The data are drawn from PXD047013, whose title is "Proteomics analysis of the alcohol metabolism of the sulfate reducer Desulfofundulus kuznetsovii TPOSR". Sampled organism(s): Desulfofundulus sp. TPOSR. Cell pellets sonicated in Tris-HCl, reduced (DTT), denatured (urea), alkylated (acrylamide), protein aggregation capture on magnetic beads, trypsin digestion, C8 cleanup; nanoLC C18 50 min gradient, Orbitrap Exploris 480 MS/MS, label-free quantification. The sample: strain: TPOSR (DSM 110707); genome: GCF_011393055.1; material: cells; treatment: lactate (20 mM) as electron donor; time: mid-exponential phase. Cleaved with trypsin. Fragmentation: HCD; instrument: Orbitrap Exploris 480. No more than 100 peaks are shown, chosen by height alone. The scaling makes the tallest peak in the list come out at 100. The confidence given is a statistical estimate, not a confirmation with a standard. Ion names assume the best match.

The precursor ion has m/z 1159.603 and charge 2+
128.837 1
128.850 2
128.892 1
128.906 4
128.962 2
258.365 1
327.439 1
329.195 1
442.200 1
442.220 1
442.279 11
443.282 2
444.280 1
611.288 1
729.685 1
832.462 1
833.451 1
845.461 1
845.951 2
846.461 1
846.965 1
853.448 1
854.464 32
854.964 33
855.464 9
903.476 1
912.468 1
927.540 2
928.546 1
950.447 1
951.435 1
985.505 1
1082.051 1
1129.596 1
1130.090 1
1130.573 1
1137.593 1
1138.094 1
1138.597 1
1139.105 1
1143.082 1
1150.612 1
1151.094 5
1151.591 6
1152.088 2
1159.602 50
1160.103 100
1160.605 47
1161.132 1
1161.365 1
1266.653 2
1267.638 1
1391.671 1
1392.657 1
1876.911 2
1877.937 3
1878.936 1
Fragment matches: 329.195 y3 +GPR, 442.279 y4 +I, 927.540 y8, 854.464 y15²⁺, 611.288 b5, 950.447 b8 +PQN, 1391.671 b12, 1876.911 b16, 845.461 y15-H2O²⁺, 845.951 y15-NH3²⁺, 903.476 y16-NH3²⁺, 1150.612 precursor-H2O²⁺, 1151.094 precursor-NH3²⁺, 1159.602 precursor²⁺, 443.282 y4+i, 846.461 y15-NH3²⁺+i, 846.965 y15-NH3²⁺+2i, 854.964 y15²⁺+i, 855.464 y15²⁺+2i, 928.546 y8+i, 1151.591 precursor-NH3²⁺+i, 1152.088 precursor-NH3²⁺+2i, 1160.103 precursor²⁺+i, 1160.605 precursor²⁺+2i
Rank 1: FGKYDPQNPTKDRITDIGPR
Match confidence: highly likely
Modifications: none
Molecular formula: C102H160N30O32
Calculated monoisotopic mass: 2317.1815 Da
Backbone bonds with an ion: 5 of 19
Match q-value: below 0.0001
Protein match: Dissimilatory sulfite reductase beta subunit (SAMN02745219_00873, A0A1M6DA33)
Protein positions: 8-27
Measured neutral mass: 2317.191 Da
Residues the ladder does not order: F1-D5, P6-N8, P9-D12, R13-D16, G18-R20